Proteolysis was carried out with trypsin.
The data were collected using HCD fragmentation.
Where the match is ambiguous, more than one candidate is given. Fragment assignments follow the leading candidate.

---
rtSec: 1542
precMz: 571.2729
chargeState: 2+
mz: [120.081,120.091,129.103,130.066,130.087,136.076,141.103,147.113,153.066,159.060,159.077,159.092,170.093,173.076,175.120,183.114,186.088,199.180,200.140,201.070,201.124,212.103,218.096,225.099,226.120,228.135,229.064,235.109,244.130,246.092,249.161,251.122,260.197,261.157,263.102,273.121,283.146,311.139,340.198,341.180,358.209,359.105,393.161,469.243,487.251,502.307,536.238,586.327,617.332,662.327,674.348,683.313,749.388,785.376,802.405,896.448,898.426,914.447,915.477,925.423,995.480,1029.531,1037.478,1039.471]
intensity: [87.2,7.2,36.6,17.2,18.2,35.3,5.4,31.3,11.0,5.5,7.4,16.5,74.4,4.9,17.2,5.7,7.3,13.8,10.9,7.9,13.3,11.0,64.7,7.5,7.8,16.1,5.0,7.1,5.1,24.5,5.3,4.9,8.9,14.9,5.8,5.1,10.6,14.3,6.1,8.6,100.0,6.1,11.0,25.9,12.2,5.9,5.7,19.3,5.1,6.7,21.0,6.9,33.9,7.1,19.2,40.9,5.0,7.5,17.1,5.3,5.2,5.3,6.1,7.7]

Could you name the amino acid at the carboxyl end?
K = lysine.

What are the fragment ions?
m/z 147.11: y1 +K
m/z 261.16: y2 +N
m/z 358.21: y3 +P
m/z 487.25: y4 +E
m/z 244.13: y4++
m/z 586.33: y5 +V
m/z 749.39: y6 +Y
m/z 896.45: y7 +F
m/z 246.09: b2 +NM
m/z 393.16: b3 +F
m/z 129.10: y1-H2O
m/z 130.09: y1-NH3
m/z 340.20: y3-H2O
m/z 341.18: y3-NH3
m/z 469.24: y4-H2O
m/z 229.06: b2-NH3
m/z 218.10: a2
m/z 212.10: int PN
m/z 283.15: int FY-CO
m/z 311.14: int FY
m/z 120.08: imm(F)
m/z 136.08: imm(Y)

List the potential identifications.
NMFYVEPNK
Estimated confidence: secure
Looks chimeric with: INLQGDIVDR/2 at m/z 571.81, with y1 175.12, b2 228.14, y5 617.33, y6 674.35, y7 802.41, y9 1029.53